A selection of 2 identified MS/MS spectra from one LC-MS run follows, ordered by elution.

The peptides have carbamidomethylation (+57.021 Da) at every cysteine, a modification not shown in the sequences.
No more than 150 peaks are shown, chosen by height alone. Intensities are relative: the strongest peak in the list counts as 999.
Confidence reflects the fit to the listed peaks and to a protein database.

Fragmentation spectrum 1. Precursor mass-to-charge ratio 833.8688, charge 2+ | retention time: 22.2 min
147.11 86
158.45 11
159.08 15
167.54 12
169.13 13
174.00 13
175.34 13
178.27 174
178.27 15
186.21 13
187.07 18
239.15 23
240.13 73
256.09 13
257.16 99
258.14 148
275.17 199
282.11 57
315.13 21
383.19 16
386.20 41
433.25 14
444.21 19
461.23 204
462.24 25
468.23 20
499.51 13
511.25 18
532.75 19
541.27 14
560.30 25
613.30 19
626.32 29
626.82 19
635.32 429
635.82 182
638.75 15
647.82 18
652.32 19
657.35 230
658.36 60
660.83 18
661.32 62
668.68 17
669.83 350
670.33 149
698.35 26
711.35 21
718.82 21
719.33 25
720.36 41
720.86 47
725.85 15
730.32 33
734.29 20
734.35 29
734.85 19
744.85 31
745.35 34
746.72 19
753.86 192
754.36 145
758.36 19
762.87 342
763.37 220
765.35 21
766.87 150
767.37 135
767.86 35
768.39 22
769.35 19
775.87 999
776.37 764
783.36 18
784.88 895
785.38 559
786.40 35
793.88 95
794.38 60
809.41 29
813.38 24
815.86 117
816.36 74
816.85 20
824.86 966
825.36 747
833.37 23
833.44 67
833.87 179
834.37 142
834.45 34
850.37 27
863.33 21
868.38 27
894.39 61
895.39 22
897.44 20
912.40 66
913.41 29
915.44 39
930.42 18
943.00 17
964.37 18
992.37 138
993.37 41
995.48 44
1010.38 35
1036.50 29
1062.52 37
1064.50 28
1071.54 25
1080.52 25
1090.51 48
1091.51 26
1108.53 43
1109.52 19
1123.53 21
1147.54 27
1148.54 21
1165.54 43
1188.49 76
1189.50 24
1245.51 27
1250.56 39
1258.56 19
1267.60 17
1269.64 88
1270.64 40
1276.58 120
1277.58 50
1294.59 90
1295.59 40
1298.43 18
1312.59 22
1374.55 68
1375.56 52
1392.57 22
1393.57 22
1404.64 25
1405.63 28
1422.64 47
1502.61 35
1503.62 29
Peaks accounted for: 147.11 -> y(1), 159.08 -> int(GE-CO), 187.07 -> int(GE), 257.16 -> y(2)-H2O, 258.14 -> y(2)-NH3, 275.17 -> y(2), 315.13 -> int(GEQ), 383.19 -> int(EPVG), 386.20 -> y(3)-H2O, 444.21 -> y(4)-NH3, 461.23 -> y(4), 462.24 -> y(4) M+1, 511.25 -> int(PVGEQ), 560.30 -> y(5), 613.30 -> int(PTREE), 626.32 -> y(11)-H2O²⁺, 626.82 -> y(11)-H2O²⁺ M+1, 635.32 -> y(11)²⁺, 635.82 -> y(11)²⁺ M+1, 657.35 -> y(6), 658.36 -> y(6) M+1, 669.83 -> y(12)-H3PO4²⁺, 670.33 -> y(12)-H3PO4²⁺ M+1, 718.82 -> y(12)²⁺, 719.33 -> y(12)²⁺ M+1, 720.36 -> y(13)-H3PO4²⁺, 720.86 -> y(13)-H3PO4²⁺ M+1, 734.29 -> b(6)-H2O, 769.35 -> y(13)²⁺, 783.36 -> b(7)-H3PO4, 784.88 -> precursor-H3PO4²⁺, 785.38 -> precursor-H3PO4²⁺ M+1, 786.40 -> y(7), 824.86 -> precursor-H2O²⁺, 825.36 -> precursor-H2O²⁺ M+1, 833.87 -> precursor²⁺, 834.37 -> precursor²⁺ M+1, 863.33 -> b(7)-H2O, 897.44 -> y(8)-H2O, 912.40 -> b(8)-H3PO4, 913.41 -> b(8)-H3PO4 M+1, 915.44 -> y(8), 992.37 -> b(8)-H2O, 993.37 -> b(8)-H2O M+1, 1010.38 -> b(8), 1071.54 -> y(9), 1108.53 -> b(10)-H3PO4, 1165.54 -> b(11)-H3PO4, 1188.49 -> b(10)-H2O, 1189.50 -> b(10)-H2O M+1, 1245.51 -> b(11)-H2O, 1269.64 -> y(11), 1270.64 -> y(11) M+1, 1294.59 -> b(12)-H3PO4, 1295.59 -> b(12)-H3PO4 M+1, 1374.55 -> b(12)-H2O, 1375.56 -> b(12)-H2O M+1, 1392.57 -> b(12), 1393.57 -> b(12) M+1, 1422.64 -> b(13)-H3PO4, 1502.61 -> b(13)-H2O, 1503.62 -> b(13)-H2O M+1
Sequence: ETS[Phospho]PTREEPVGEQK
Reliability: high
Other candidates: n/a
Elemental formula: C65H108N19O30P

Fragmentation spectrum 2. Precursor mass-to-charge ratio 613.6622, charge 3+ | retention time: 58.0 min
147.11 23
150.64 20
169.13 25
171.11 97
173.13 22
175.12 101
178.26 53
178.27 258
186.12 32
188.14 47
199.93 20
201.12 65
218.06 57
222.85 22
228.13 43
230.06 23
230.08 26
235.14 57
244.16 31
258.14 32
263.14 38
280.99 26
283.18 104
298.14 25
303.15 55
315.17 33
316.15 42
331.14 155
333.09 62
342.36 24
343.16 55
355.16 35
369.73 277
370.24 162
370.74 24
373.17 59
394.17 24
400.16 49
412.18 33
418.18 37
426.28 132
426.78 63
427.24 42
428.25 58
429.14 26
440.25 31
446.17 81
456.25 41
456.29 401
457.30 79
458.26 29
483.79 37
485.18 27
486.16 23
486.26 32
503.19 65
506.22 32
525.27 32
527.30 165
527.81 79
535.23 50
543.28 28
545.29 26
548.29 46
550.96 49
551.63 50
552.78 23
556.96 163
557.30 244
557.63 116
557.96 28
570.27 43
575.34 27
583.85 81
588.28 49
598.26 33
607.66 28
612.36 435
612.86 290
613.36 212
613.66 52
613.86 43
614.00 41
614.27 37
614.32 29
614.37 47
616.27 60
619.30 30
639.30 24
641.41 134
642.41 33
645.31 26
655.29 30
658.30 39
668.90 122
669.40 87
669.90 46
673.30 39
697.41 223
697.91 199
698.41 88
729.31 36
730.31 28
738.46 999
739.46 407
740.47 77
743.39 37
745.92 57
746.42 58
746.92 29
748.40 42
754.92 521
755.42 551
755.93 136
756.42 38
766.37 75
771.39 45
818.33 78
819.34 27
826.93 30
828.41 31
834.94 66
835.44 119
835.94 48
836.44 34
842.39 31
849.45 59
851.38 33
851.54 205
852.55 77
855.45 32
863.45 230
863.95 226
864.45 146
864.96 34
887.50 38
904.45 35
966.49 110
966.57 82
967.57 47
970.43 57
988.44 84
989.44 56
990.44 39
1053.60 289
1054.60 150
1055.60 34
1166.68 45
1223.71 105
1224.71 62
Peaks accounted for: 171.11 -> b(2), 173.13 -> int(LS-CO), 175.12 -> y(1), 186.12 -> int(GK), 201.12 -> int(LS), 218.06 -> int(GC), 228.13 -> int(GLG), 258.14 -> int(GLS), 283.18 -> int(PGK), 298.14 -> int(LSD-H2O), 303.15 -> a(3), 316.15 -> int(LSD), 331.14 -> b(3), 333.09 -> int(GCN[Deamidated]), 343.16 -> int(N[Deamidated]GLG), 369.73 -> y(7)²⁺, 370.24 -> y(7)²⁺ M+1, 370.74 -> y(7)²⁺ M+2, 373.17 -> int(GLSD), 418.18 -> a(4), 426.28 -> y(8)²⁺, 426.78 -> y(8)²⁺ M+1, 429.14 -> b(4)-NH3, 446.17 -> b(4), 456.29 -> y(4), 457.30 -> y(4) M+1, 483.79 -> y(9)²⁺, 485.18 -> b(5)-H2O, 486.16 -> b(5)-NH3, 503.19 -> b(5), 527.30 -> y(10)²⁺, 527.81 -> y(10)²⁺ M+1, 556.96 -> y(16)³⁺, 557.30 -> y(16)³⁺ M+1, 557.63 -> y(16)³⁺ M+2, 557.96 -> y(16)³⁺ M+3, 583.85 -> y(11)²⁺, 588.28 -> a(6), 598.26 -> b(6)-H2O, 607.66 -> precursor-H2O³⁺, 613.66 -> precursor³⁺, 614.00 -> precursor³⁺ M+1, 616.27 -> b(6), 641.41 -> y(6), 642.41 -> y(6) M+1, 655.29 -> b(7)-H2O, 668.90 -> y(13)²⁺, 669.40 -> y(13)²⁺ M+1, 669.90 -> y(13)²⁺ M+2, 673.30 -> b(7), 697.41 -> y(14)²⁺, 697.91 -> y(14)²⁺ M+1, 698.41 -> y(14)²⁺ M+2, 738.46 -> y(7), 739.46 -> y(7) M+1, 740.47 -> y(7) M+2, 745.92 -> y(15)-H2O²⁺, 746.42 -> y(15)-NH3²⁺, 746.92 -> y(15)-NH3²⁺ M+1, 754.92 -> y(15)²⁺, 755.42 -> y(15)²⁺ M+1, 755.93 -> y(15)²⁺ M+2, 834.94 -> y(16)²⁺, 835.44 -> y(16)²⁺ M+1, 835.94 -> y(16)²⁺ M+2, 836.44 -> y(16)²⁺ M+3, 851.54 -> y(8), 852.55 -> y(8) M+1, 863.45 -> y(17)²⁺, 863.95 -> y(17)²⁺ M+1, 864.45 -> y(17)²⁺ M+2, 864.96 -> y(17)²⁺ M+3, 966.57 -> y(9), 967.57 -> y(9) M+1, 970.43 -> b(10)-H2O, 988.44 -> b(10), 989.44 -> b(10) M+1, 990.44 -> b(10) M+2, 1053.60 -> y(10), 1054.60 -> y(10) M+1, 1055.60 -> y(10) M+2, 1166.68 -> y(11), 1223.71 -> y(12), 1224.71 -> y(12) M+1
Sequence: LGCN[Deamidated]GLGLSDLPGKPLAR
Reliability: high
Other candidates: n/a
Elemental formula: C79H135N23O25S

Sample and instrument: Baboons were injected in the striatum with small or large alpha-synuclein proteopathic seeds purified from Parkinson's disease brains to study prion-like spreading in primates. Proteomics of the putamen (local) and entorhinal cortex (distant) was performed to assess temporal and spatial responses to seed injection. Conditions of this sample: organism: Papio (baboon). Proteins were digested with trypsin. Run on Orbitrap Fusion Lumos, fragmented with HCD.